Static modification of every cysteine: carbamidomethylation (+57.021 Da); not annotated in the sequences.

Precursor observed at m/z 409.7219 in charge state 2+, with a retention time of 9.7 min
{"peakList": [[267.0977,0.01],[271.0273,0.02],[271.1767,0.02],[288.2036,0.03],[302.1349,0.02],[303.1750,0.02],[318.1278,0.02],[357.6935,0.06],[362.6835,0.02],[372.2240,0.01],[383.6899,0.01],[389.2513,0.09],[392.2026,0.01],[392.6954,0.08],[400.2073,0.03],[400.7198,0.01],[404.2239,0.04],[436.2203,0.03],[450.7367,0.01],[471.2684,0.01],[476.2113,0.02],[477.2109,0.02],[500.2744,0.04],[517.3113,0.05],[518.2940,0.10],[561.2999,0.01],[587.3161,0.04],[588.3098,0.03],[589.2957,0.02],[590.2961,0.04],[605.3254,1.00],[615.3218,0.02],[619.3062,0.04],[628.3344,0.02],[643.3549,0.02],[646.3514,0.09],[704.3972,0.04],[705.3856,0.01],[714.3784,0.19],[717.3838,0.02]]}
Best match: NVSETIR 0.98
Mods: none
Elemental formula: C33H59N11O13
Backbone bonds with an ion: 5 of 6
From protein: Alkyl hydroperoxide reductase C (HNV28_27645, A0A7Y4IMZ5)
Observed mass: 817.429 Da
Order not fixed by the main ion series: I6-R7
Ion assignments: y2 = 288.2036 | y3 = 389.2513 | y4 = 518.2940 | y5 = 605.3254 | y6 = 704.3972 | y2-NH3 = 271.1767 | y3-NH3 = 372.2240 | y5-H2O = 587.3161 | precursor-H2O^2+ = 400.7198 | int. SET = 318.1278
Probably co-isolated: TAELTGAR/2 at m/z 409.72, with b3 = 302.1349 | y4 = 404.2239 | y5 = 517.3113 | y6 = 646.3514

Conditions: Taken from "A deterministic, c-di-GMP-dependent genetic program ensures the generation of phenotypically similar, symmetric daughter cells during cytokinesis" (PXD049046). The sample was prepared from Myxococcus xanthus. The sample: material: cells; treatment: biotin 100 µM and cephalexin 35 µg/ml; time: 4 h; medium: 1% CTT liquid medium; extract: streptavidin enrichment of biotinylated proteins, on-bead tryptic digest. Proteins were proteolysed with trypsin. Fragmentation: HCD; instrument: Orbitrap Exploris 480.